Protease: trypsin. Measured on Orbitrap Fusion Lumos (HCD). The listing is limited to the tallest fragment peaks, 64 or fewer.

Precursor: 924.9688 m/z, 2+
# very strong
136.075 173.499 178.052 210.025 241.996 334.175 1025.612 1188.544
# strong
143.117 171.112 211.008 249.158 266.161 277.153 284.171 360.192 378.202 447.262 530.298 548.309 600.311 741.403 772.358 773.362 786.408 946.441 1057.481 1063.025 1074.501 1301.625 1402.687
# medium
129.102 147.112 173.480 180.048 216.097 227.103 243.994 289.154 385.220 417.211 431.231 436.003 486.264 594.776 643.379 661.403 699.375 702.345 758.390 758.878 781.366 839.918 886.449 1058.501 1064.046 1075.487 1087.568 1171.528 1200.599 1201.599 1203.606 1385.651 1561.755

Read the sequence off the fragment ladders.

At charge 2+, a precursor m/z of 924.9688 gives a neutral mass of 1847.923 Da.

Take water plus a proton (19.018) as the start and read the y series from the C-terminus:
y1 147.112: +128.094 = K
y2 284.171: +137.059 = H
y3 385.220: +101.049 = T
y4 486.264: +101.044 = T
y5 600.311: +114.047 = N
y6 699.375: +99.064 = V
y7 786.408: +87.033 = S
y8 946.441: +160.033 = C(+57.02)
y9 1074.501: +128.060 = Q
y10 1188.544: +114.043 = N
y11 1301.625: +113.081 = L/I
y12 1402.687: +101.062 = T
Last y ion to whole peptide (MH+): 446.24 = a stretch that the mass alone does not identify

b series (read from the N-terminus; start 1.007, a proton):
b2 171.112: +170.105 = a gap that could be A + V, or G + L/I
b3 334.175: +163.063 = Y
b4 447.262: +113.087 = L/I
b5 548.309: +101.047 = T
b6 661.403: +113.094 = L/I

From these steps alone: [170.105 Da]YLTLNQC[Carbamidomethyl]SVNTTHK. I and L are not distinguished.

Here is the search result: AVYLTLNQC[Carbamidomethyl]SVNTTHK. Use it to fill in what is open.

AV weighs 170.106, for the gap of 170.105.
The whole peptide comes to 1847.920 Da, against 1847.923 measured.

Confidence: high
Labelled peaks:
334.175 → b3
136.075 → imm. Y
1188.544 → y10
946.441 → y8
600.311 → y5
1402.687 → y12
530.298 → b5-H2O
1301.625 → y11
360.192 → int YLT-H2O
277.153 → int YL
786.408 → y7
143.117 → a2
171.112 → b2
447.262 → b4
378.202 → int YLT
249.158 → int YL-CO
548.309 → b5
1057.481 → y9-NH3
1074.501 → y9
284.171 → y2
266.161 → y2-H2O
1171.528 → y10-NH3
699.375 → y6
486.264 → y4
758.390 → y13++
839.918 → y14++
661.403 → b6
594.776 → y10++
643.379 → b6-H2O
385.220 → y3
147.112 → y1
1385.651 → y12-NH3
129.102 → y1-H2O
216.097 → int NT